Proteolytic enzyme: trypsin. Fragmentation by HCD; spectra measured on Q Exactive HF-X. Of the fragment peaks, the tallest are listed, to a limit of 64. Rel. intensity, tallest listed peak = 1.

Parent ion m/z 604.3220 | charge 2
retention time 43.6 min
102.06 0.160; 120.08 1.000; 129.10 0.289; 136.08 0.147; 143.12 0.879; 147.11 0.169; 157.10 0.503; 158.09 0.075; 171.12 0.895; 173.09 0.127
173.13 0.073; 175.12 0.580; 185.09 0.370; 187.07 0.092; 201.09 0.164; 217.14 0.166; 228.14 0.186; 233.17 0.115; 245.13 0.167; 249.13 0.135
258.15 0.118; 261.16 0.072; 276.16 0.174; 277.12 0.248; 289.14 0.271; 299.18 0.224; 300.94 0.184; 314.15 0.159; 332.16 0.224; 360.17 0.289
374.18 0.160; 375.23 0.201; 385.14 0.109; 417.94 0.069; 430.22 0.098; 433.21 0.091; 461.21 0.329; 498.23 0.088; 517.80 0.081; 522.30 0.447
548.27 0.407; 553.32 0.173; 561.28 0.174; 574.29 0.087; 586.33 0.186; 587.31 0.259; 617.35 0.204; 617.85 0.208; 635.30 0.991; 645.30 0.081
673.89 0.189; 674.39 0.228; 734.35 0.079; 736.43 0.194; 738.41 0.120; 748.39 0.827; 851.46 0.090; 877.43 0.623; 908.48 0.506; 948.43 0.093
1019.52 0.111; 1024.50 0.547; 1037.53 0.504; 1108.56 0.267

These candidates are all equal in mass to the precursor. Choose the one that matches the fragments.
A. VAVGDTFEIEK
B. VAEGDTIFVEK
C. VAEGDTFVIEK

Final answer: B, VAEGDTIFVEK. How many b and y ions match? 5 for A, 10 for B and 8 for C.

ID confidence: very strong
Ions assigned:
* 147.11 = y1
* 276.16 = y2
* 375.23 = y3
* 522.30 = y4
* 736.43 = y6
* 851.46 = y7
* 908.48 = y8
* 1037.53 = y9
* 1108.56 = y10
* 171.12 = b2
* 129.10 = y1-H2O
* 258.15 = y2-H2O
* 1019.52 = y9-H2O
* 143.12 = a2
* 102.06 = imm. E
* 120.08 = imm. F
Probable co-eluting peptide: SPFELSGGQMR [z=2] - y1 175.12, b2 185.09, b3 332.16, b4 461.21, y5 548.27, b5 574.29, y6 635.30, y7 748.39, y8 877.43, y9 1024.50